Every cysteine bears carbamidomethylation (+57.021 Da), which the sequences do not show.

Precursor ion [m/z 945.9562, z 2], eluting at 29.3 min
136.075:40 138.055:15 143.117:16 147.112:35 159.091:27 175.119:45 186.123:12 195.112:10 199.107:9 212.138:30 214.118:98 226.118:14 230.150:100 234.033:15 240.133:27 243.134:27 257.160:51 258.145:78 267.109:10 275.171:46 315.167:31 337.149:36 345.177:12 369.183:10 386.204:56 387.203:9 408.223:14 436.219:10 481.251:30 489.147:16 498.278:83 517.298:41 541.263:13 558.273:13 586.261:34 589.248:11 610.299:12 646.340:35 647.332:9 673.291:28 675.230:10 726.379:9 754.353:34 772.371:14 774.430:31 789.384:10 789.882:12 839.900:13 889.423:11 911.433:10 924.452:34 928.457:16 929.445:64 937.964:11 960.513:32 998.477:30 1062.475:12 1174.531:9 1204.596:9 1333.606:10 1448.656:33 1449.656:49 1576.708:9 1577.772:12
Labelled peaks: [(147.112, "y1"), (159.091, "imm. W"), (186.123, "a2"), (214.118, "b2"), (257.160, "y2-H2O"), (258.145, "y2-NH3"), (275.171, "y2"), (315.167, "b3"), (345.177, "int. TKD"), (386.204, "y3-H2O"), (489.147, "int. DEDE"), (517.298, "y4"), (541.263, "b5-NH3"), (646.340, "y5"), (774.430, "y6"), (960.513, "y7"), (1204.596, "y9"), (1333.606, "y10"), (1448.656, "y11"), (1449.656, "y11 M+1")]
Best match: (+43.01)-AVTKDEDEWKELEQK
Reliability: 99%
Mods: carbamylation on the N-terminus
Chemical formula: C81H127N21O31
Calculated mass: 1889.9007 Da
Backbone bonds with an ion: 11 of 14
Source protein: Protein CDV3 homolog (CDV3, Q9UKY7)
Location: 77-91
Protein's organism: Homo sapiens
Measured neutral mass: 1889.898 Da
Residues whose order the peaks leave open: A1-V2, D7-E8, L12-E13

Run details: Species sampled: Homo sapiens. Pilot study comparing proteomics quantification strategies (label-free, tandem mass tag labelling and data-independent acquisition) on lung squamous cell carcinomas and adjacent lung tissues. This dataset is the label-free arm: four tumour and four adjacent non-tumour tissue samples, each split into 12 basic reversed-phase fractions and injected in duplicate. Conditions of this sample: material: lung tissue; clinical group: lung squamous cell carcinoma tumor; method: label-free LC-MS/MS, Q Exactive, basic reversed-phase fractionation; fraction: bRPLC fraction 08. Enzymatic digestion was performed using trypsin. Fragmentation mode: HCD.